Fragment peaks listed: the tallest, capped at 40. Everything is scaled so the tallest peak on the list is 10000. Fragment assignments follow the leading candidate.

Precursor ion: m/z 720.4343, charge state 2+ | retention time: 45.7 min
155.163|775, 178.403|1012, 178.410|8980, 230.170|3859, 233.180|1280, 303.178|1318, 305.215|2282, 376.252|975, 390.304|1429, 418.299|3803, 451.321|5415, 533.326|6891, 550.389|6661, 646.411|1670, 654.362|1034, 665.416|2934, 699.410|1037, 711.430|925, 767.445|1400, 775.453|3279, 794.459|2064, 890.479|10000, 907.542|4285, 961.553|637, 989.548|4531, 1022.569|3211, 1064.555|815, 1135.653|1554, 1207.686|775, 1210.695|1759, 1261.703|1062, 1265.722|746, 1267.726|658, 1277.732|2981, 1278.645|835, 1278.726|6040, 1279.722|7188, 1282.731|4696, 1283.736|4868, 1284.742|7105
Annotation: {"y1 +K(+304.21)": 451.32, "y2 +V": 550.39, "y3 +D": 665.42, "y4 +E": 794.46, "y5 +L": 907.54, "y6 +D": 1022.57, "b1 +(+304.21)-L": 418.30, "b2 +D": 533.33, "b3 +L": 646.41, "b4 +E": 775.45, "b5 +D": 890.48, "b6 +V": 989.55, "a1": 390.30, "a6": 961.55, "parent-H2O++": 711.43, "whole tag": 305.22}
Best candidate: (+304.21)-LDLEDVK(+304.21)
Reliability: 0.99
Alternative assignments: nothing close
Theoretical neutral mass: 1438.8528 Da; Mass error: +0.8 ppm; Protein: TATA element modulatory factor (TMF1, P82094); Location: 1071-1077

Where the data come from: Biological source: Homo sapiens. Experimental condition: strain: HCT116; material: cell lysate; extract: soluble fraction after 48-58 °C heat gradient; multiplexed treatments: water control, O-acetyl-ADP-ribose, ADP-ribose, nicotinamide, NAD, AMP (1 mM each). The peptides result from digestion with trypsin. The measurements used Orbitrap Fusion Lumos as the mass spectrometer and HCD for fragmentation.